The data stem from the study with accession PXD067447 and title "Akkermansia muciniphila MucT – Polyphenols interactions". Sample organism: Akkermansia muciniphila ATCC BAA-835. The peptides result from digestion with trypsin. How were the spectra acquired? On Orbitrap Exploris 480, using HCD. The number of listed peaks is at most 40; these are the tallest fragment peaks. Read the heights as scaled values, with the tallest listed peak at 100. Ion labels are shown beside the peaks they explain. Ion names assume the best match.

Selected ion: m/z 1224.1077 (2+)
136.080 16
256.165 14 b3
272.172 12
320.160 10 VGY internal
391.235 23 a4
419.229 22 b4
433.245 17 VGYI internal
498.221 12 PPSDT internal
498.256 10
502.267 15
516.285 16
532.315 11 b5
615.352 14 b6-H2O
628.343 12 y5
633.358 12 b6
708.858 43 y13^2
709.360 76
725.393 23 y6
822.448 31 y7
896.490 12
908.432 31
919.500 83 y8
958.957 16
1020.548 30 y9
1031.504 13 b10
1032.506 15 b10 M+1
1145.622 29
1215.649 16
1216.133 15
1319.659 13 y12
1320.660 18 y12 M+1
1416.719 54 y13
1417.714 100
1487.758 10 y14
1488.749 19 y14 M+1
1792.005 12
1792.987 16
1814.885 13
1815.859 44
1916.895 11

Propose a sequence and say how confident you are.
VVGYITPDDAPPSDTPPPPEVQR
Certainty: 0.99